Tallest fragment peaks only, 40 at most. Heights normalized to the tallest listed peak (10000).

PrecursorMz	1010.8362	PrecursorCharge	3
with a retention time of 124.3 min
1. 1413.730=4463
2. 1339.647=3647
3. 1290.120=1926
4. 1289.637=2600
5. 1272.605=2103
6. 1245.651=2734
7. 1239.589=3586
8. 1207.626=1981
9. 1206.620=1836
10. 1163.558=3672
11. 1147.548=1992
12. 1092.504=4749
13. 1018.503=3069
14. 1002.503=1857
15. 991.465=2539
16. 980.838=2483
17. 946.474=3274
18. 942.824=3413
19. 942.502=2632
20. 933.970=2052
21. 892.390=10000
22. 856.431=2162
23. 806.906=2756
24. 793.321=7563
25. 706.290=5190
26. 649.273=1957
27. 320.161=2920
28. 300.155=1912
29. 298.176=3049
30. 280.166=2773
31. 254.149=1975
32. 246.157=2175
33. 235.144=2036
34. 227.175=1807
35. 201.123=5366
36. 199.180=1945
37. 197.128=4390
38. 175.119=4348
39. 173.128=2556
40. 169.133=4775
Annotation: y1+ = 175.119; y2+ = 246.157; y6+ = 649.273; y7+ = 706.290; y8+ = 793.321; y9+ = 892.390; y10+ = 991.465; y11+ = 1092.504; y12+ = 1163.558; y24++ = 1239.589; y26++ = 1339.647; b3+ = 254.149; internal-VP-CO = 169.133; internal-VT-CO = 173.128; internal-VP = 197.128; internal-VT = 201.123; internal-PVT-H2O = 280.166; internal-PVT = 298.176; internal-AEV = 300.155
Proposed peptides:
- GVPVTVNAEEPTRFAAEVATVVSGGC(cam)GEAR 90%
PTMs: carbamidomethylation on C26 | Molecular formula: C128H208N38O45S | Precursor mass error: -0.3 ppm | Matched intensity: 59% | Bond coverage: 12 of 29 | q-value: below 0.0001 | Protein's organism: Ruegeria pomeroyi | Precursor neutral mass: 3029.487 Da

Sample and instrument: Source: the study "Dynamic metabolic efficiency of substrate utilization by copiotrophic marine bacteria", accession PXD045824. Species in the dataset: Alteromonas macleodii and Ruegeria pomeroyi DSS-3. Conditions of this sample: strain: DSS-3; material: cells; medium: glucose + acetate. The proteins were cleaved with trypsin. Source instrument: Orbitrap Fusion.